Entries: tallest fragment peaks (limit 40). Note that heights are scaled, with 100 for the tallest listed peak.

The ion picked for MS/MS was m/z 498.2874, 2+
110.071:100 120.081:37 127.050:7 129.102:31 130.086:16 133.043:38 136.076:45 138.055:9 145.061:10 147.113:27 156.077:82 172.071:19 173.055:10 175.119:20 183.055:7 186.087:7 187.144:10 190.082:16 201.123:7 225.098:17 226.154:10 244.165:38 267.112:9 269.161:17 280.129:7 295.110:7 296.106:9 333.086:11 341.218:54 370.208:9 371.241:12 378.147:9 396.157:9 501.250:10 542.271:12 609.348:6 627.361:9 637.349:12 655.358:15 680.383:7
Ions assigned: 110.071 [H immonium]; 120.081 [F immonium]; 129.102 [y1-H2O+]; 130.086 [y1-NH3+]; 147.113 [y1+]; 201.123 [internal-SI]; 225.098 [b2+]; 226.154 [y2-H2O+]; 244.165 [y2+]; 341.218 [y3+]; 542.271 [b5+]; 627.361 [a6+]; 637.349 [b6-H2O+]; 655.358 [b6+]
Ranking: {"HSIFGLPPK": 0.99}
Calculated monoisotopic mass: 994.5600 Da; Mass error: +0.2 ppm; Explained intensity: 49%; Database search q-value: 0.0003; Precursor neutral mass: 994.560 Da; Order not shown by the fragments: H1-S2, I3-G5

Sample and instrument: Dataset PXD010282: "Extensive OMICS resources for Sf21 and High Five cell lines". Species listed for the study: Spodoptera frugiperda and Trichoplusia ni. Sample details: strain: Sf21; material: cells; extract: tryptic peptides, high pH reversed-phase prefractionated; method: MaxQuant Andromeda peak list, HCD FTMS. Digestion was done with trypsin. Multiply charged fragments may be listed at their singly charged m/z, since the data were charge-deconvoluted.